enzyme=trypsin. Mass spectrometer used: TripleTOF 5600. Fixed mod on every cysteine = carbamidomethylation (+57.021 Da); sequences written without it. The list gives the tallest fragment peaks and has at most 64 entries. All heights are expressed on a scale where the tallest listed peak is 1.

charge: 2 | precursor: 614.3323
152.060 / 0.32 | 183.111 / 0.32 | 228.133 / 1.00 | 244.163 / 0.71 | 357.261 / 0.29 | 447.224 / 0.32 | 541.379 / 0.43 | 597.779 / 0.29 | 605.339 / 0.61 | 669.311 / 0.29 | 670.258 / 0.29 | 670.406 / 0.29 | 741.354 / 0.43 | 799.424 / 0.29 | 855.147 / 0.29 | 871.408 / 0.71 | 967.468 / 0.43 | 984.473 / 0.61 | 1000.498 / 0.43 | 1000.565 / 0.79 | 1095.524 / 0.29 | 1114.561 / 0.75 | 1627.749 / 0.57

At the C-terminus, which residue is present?
That is lysine (K).

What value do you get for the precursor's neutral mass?
That works out to 1226.650 Da: (m/z − 1.00728) × 2.

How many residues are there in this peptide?
11 residues long.

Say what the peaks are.
244.163: y2 +PK | 670.406: y6 | 1114.561: y10 | 228.133: b2 +IN | 871.408: b8 | 670.258: b6-NH3 | 967.468: b9-NH3

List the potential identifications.
INSNEELALPK - firm, 99%

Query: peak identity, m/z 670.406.
The ion observed at m/z 670.406 is y6. It represents the last 6 residues (ELALPK), charge 1+.

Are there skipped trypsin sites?
No missed sites.

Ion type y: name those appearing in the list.
y2, y6 and y10.